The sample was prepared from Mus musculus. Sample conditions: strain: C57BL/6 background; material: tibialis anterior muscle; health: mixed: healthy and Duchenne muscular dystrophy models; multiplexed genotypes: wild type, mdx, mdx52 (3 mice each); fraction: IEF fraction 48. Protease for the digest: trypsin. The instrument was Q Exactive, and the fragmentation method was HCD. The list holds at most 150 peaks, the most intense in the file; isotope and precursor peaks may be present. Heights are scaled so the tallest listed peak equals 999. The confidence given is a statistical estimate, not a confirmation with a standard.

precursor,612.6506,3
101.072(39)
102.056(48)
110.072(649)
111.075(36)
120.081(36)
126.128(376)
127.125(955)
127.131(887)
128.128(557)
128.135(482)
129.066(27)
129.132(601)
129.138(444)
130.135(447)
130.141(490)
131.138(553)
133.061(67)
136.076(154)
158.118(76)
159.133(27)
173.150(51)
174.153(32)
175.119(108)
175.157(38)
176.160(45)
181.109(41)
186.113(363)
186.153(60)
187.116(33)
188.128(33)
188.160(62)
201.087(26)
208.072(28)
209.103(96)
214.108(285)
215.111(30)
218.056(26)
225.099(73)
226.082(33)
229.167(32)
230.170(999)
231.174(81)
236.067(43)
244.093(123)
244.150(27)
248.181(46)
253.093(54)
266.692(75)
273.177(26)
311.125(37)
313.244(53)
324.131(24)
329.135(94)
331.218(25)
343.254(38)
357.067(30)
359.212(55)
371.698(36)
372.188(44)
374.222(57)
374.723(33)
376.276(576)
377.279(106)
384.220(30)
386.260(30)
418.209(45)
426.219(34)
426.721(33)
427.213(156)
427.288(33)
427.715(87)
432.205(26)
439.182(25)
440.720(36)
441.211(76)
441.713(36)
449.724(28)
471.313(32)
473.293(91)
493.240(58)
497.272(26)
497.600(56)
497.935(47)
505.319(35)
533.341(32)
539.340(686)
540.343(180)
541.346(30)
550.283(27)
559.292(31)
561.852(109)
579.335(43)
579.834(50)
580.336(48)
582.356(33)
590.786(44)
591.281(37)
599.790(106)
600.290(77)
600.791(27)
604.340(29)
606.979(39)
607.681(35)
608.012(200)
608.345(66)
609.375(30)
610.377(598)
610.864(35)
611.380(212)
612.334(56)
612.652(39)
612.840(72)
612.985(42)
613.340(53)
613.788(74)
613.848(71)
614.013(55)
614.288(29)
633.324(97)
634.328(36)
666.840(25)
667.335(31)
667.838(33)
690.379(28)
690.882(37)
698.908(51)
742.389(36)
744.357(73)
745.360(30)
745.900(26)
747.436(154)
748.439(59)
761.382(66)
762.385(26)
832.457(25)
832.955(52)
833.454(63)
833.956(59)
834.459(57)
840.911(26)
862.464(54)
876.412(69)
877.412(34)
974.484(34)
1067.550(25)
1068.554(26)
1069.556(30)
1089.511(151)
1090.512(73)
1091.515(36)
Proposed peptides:
1) (tmt)-LDQC(cam)K(succ)DHAYK(tmt) (strong)
PTMs: a TMT 6/10/11-plex tag on the N-terminus, carbamidomethylation on C4, succinylation on K5 and a TMT 6/10/11-plex tag on K10
Elemental formula: C74[13C]8H128N18[15N]2O25S
Calculated monoisotopic mass: 1834.9289 Da
Precursor error: +0.6 ppm
Share of listed intensity explained: 64%
Cleavages seen: 6 of 9
Source protein: Nebulin (Neb, A0A571BF58)
Location: 480-489
Species: Mus musculus
Fragment matches:
101.07,Q immonium
110.07,H immonium
111.08,H immonium M+1
126.13,tag reporter
127.13,tag reporter
127.13,tag reporter
128.13,tag reporter
128.14,tag reporter
129.13,tag reporter
129.14,tag reporter
130.14,tag reporter
130.14,tag reporter
131.14,tag reporter
136.08,Y immonium
230.17,tag ion
231.17,tag ion M+1
324.13,internal DHA
343.25,b1
374.22,y4^2+
374.72,y4^2+ M+1
376.28,y1
377.28,y1 M+1
539.34,y2
540.34,y2 M+1
541.35,y2 M+2
606.98,precursor-NH3^3+
610.38,y3
611.38,y3 M+1
612.65,precursor^3+
612.99,precursor^3+ M+1
747.44,y4
748.44,y4 M+1
862.46,y5
974.48,b5
1089.51,b6
1090.51,b6 M+1
1091.52,b6 M+2